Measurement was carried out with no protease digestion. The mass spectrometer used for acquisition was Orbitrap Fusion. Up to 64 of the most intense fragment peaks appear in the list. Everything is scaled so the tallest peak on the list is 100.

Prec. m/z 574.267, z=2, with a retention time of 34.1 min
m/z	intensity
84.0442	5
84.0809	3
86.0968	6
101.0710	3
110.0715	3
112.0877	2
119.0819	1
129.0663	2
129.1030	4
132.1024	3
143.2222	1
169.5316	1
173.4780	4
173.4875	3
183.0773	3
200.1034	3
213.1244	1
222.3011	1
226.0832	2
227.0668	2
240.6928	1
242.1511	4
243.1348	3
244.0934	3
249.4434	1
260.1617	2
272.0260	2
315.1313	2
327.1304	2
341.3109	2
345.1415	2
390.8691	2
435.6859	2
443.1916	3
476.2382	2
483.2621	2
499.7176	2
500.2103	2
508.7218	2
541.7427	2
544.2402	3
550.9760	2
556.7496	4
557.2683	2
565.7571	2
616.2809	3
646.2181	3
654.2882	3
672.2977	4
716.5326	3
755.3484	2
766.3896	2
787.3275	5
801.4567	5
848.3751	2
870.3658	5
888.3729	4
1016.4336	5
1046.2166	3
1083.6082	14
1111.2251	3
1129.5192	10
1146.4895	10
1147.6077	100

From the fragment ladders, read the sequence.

From precursor m/z 574.267 and charge 2+, the neutral mass comes to 1146.519 Da.

y series | from C-terminus | start H2O + H+ (19.018):
y1 132.1024: +113.0846 = L/I
y2 260.1617: +128.0593 = Q
y4 476.2382: +216.0765 = possibly C + L/I, or D + T, or E + S (order not shown)
Last y -> MH+ (whole peptide): 671.29 = a gap, not read here

b series (read from the N-terminus; start 1.007, a proton):
b2 200.1034: +199.0961 = possibly A + Q (order not shown)
b3 315.1313: +115.0279 = D
b4 443.1916: +128.0603 = Q
b5 544.2402: +101.0486 = T
b6 672.2977: +128.0575 = Q
b7 787.3275: +115.0298 = D
b8 888.3729: +101.0454 = T
b9 1016.4336: +128.0607 = Q
The last b ion falls 113.08 short of MH+ minus water, which corresponds to L/I

These steps get as far as <gap 199.0961>DQTQDTQL, leaving the gaps open. L is written for L/I.

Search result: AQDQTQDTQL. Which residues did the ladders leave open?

AQ weighs 199.096, for the gap of 199.0961.
The whole peptide comes to 1146.515 Da, against 1146.519 measured.

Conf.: confident
Annotation: 84.04 is immonium Q-NH3, 86.10 is immonium L/I, 101.07 is immonium Q, 132.10 is y1, 183.08 is b2-NH3, 200.10 is b2, 242.15 is y2-H2O, 243.13 is y2-NH3, 260.16 is y2, 315.13 is b3, 443.19 is b4, 476.24 is y4, 544.24 is b5, 565.76 is p-NH3++, 654.29 is b6-H2O, 672.30 is b6, 787.33 is b7, 870.37 is b8-H2O, 888.37 is b8, 1016.43 is b9